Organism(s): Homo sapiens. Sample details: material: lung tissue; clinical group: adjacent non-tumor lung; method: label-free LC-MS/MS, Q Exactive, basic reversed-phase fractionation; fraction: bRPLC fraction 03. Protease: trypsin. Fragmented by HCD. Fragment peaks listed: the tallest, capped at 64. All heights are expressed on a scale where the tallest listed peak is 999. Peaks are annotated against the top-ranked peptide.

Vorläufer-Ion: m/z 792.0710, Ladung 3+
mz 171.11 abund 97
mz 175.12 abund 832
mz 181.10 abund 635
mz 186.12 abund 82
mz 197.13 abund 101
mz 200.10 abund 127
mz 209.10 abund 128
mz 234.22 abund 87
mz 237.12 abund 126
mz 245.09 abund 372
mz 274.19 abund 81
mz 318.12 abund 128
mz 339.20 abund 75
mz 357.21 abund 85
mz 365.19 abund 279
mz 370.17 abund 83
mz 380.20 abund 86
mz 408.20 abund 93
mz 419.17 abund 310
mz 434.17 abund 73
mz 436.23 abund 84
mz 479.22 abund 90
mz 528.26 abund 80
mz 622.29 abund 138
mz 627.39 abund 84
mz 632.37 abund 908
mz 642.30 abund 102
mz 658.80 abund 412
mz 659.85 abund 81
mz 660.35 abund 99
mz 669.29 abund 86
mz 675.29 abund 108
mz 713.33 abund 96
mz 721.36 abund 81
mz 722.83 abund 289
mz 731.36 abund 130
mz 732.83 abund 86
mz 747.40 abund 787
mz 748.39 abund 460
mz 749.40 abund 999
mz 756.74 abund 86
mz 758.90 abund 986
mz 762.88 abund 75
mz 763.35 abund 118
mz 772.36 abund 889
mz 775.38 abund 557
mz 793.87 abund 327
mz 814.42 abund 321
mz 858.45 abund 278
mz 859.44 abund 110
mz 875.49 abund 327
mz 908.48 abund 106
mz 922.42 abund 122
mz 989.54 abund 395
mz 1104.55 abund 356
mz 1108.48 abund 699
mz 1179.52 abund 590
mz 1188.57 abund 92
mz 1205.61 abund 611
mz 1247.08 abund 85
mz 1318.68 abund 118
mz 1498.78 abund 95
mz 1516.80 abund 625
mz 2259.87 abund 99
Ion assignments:
- y1 +R, 175.12
- y2 +V, 274.19
- y6, 632.37
- y7 +D, 747.40
- y8 +K, 875.49
- y9 +N, 989.54
- y10 +D, 1104.55
- y11 +T, 1205.61
- y12 +I, 1318.68
- y12++, 659.85
- y14 +PT, 1516.80
- y14++, 758.90
- y16++ +AQ, 858.45
- b15++, 814.42
- y7-H2O++, 365.19
- y11-NH3, 1188.57
- y14-H2O, 1498.78
- b6-NH3, 642.30
- b7-NH3, 713.33
- internal-VA, 171.11
- internal-GK, 186.12
- internal-AQ, 200.10
- y12++ isotope, 660.35
Proposed peptide: (+43.01)-M(+15.99)PSGKVAQPTITDNKDGTVTVR [almost certain, 98%]
Modified residues: carbamylation on the N-terminus and oxidation on M1; Elemental formula: C98H168N30O36S; Monoisotopic mass: 2373.1958 Da; Precursor mass error: -2.0 ppm; Intensity explained: 45%; Bond coverage: 11 of 21; From protein: Filamin-A (FLNA, P21333); Position in protein: 1810-1831; Species: Homo sapiens; Neutral mass: 2373.191 Da